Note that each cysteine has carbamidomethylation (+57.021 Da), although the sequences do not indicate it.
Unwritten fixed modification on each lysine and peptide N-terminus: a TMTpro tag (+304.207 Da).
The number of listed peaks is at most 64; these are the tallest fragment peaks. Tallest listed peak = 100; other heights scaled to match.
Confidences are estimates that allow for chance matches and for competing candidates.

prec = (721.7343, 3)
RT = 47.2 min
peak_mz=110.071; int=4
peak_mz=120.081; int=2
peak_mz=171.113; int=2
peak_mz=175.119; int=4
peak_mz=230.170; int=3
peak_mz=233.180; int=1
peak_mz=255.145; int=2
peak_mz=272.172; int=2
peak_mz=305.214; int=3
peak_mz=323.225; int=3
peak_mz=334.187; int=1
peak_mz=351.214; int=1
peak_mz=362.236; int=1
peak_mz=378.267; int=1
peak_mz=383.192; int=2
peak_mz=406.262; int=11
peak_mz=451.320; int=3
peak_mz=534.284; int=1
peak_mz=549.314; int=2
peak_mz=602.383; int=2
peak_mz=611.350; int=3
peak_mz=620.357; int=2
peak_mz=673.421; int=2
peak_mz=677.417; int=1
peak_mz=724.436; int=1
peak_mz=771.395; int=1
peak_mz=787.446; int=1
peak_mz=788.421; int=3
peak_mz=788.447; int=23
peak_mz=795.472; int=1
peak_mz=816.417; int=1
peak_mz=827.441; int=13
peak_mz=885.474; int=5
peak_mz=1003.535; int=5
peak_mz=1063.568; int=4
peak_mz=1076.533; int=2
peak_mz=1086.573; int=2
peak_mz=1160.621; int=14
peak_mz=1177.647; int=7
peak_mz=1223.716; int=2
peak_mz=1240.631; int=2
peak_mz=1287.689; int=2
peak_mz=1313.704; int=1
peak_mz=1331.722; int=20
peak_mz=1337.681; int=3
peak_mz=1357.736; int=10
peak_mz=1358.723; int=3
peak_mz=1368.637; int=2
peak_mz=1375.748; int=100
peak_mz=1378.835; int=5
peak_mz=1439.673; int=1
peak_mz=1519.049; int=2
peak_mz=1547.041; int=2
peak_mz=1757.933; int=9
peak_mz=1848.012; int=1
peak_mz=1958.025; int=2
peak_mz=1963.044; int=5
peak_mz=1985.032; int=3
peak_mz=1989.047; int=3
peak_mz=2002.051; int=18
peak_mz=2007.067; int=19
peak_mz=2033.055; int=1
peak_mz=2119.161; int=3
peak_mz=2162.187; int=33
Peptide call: TPVADPTPPRPPPYTPR (99%)
Modified residues: only the fixed ones
Precursor mass error: +0.1 ppm
Share of listed intensity explained: 54%
Bond coverage: 8 of 16
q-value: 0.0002
Protein: DnaJ homolog subfamily C member 30, mitochondrial (Dnajc30, A6J0F1)
Protein positions: 123-139
Taxon: Rattus norvegicus
Order not fixed by the main ion series: P2-V3, P6-T7, P8-R10, P11-T15
Ion assignments:
internal VA 171.113
y1 175.119
y2-NH3 255.145
y2 272.172
cleaved tag 305.214
internal PPR 351.214
a1 378.267
internal PVAD 383.192
b1 406.262
internal PTPPR 549.314
b3 602.383
b4 673.421
b5 788.447
y7 827.441
y9-NH3 1063.568
y10-NH3 1160.621
y10 1177.647
y12-H2O 1357.736
y12-NH3 1358.723
y12 1375.748
y16 1757.933

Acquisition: The sample derives from Rattus norvegicus. The sample: material: hippocampus; time: young adult (8 weeks old at start); tmt mix: ethanol gavage and water gavage rats; fraction: 24. Peptides were generated by digestion with trypsin. MS instrument: Q Exactive HF.